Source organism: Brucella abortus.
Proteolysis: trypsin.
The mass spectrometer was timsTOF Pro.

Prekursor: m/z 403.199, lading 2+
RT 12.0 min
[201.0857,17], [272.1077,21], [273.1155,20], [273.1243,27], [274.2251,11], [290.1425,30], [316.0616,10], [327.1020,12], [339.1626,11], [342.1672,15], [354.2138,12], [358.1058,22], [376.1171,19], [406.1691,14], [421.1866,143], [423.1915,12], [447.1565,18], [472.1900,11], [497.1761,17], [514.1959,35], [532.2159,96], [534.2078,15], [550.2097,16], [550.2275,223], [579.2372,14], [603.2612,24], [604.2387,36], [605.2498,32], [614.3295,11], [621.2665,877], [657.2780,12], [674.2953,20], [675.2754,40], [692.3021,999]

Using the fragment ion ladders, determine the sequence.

Taking the precursor at m/z 403.199 with its charge of 2+, we get a neutral mass of 804.383 Da.

Beginning at water plus a proton (19.018), read the y ions from the C-terminus:
y2 290.1425: +271.1247 = a gap that may be D + R (this step gives no order)
y3 421.1866: +131.0441 = M
y4 550.2275: +129.0409 = E
y5 621.2665: +71.0390 = A
y6 692.3021: +71.0356 = A
Between the last y ion and the whole peptide (MH+): 113.09 = L/I

Putting the steps together: LAAEM[271.1247]. This is not a full sequence. Each L may be isoleucine.

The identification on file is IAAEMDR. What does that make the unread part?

271.1247 Da is DR, whose residues add up to 271.128.
The whole peptide comes to 804.380 Da, against 804.383 measured.

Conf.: secure, 99%
Assignments:
290.1425  y2
421.1866  y3
550.2275  y4
621.2665  y5
692.3021  y6
273.1155  y2-NH3
532.2159  y4-H2O
603.2612  y5-H2O
604.2387  y5-NH3
674.2953  y6-H2O
675.2754  y6-NH3
201.0857  internal AE
358.1058  internal EMD-H2O
376.1171  internal EMD
447.1565  internal AEMD